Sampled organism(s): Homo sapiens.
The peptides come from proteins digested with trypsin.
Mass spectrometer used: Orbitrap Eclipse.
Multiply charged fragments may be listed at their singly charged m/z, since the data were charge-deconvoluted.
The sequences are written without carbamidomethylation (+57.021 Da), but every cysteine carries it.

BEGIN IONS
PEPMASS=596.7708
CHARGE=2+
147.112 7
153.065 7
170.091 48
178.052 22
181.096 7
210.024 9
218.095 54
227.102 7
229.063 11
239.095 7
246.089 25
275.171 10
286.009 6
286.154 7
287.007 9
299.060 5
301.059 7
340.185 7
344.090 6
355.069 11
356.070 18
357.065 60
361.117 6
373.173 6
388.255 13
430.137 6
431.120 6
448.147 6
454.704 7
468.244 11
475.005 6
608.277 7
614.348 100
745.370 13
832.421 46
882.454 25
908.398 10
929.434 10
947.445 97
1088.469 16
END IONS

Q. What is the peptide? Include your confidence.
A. NMDSMPELQK
Probability correct: 99%

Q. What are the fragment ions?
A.
| m/z | ion |
|---|---|
| 614.35 | y(5) |
| 947.45 | y(8) |
| 218.10 | a(2) |
| 832.42 | y(7) |
| 246.09 | b(2) |
| 388.26 | y(3) |
| 468.24 | int(PELQ) |
| 229.06 | b(2)-NH3 |
| 929.43 | y(8)-H2O |
| 275.17 | y(2) |
| 227.10 | int(PE) |
| 147.11 | y(1) |
| 340.19 | int(PEL) |
| 361.12 | b(3) |
| 431.12 | b(4)-NH3 |
| 448.15 | b(4) |
| 344.09 | b(3)-NH3 |
| 430.14 | b(4)-H2O |